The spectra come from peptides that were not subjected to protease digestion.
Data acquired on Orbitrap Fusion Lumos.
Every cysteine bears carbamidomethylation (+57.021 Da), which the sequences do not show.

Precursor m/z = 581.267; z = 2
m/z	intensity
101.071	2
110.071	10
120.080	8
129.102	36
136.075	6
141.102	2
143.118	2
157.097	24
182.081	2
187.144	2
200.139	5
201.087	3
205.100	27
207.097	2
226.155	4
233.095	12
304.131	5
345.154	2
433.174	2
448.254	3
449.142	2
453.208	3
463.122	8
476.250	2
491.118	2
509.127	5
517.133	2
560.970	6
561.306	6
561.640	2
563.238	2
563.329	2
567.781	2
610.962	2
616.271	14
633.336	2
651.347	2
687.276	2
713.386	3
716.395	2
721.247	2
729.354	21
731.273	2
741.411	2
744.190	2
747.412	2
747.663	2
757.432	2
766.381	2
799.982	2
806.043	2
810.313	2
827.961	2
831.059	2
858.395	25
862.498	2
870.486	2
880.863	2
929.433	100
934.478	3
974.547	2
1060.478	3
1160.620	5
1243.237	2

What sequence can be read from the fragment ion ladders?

A precursor at m/z 581.267 with charge 2+ means a neutral mass of 1160.519 Da.

y-ion ladder, read starting at the C-terminus, from H2O plus a proton (19.018):
y1 182.081: +163.063 = Y
y3 453.208: +271.127 = a gap (could be D + R, in either order)
y4 616.271: +163.063 = Y
y5 729.354: +113.083 = L/I
y6 858.395: +129.041 = E
y7 929.433: +71.038 = A
y8 1060.478: +131.045 = M
Last y -> MH+ (whole peptide): 101.05 = T

Stepping through the b ions from the N-terminus, beginning from a proton (1.007):
b2 233.095: +232.088 = a gap (could be M + T, in either order)
b3 304.131: +71.036 = A
b4 433.174: +129.043 = E

So far the sequence reads TMAELY(271.127 Da)Y, with masses in place of the unread parts. Each L may be isoleucine.

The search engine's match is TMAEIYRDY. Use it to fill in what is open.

Gap 271.127 -> RD (271.128)
The peptide's calculated mass is 1160.517 Da.

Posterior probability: 99%
Annotated peaks:
- 182.081: y(1) +Y
- 453.208: y(3) +RD
- 616.271: y(4) +Y
- 729.354: y(5) +I
- 858.395: y(6) +E
- 929.433: y(7) +A
- 1060.478: y(8) +M
- 233.095: b(2) +TM
- 304.131: b(3) +A
- 433.174: b(4) +E
- 205.100: a(2)
- 201.087: internal AE
- 136.075: Imm-Y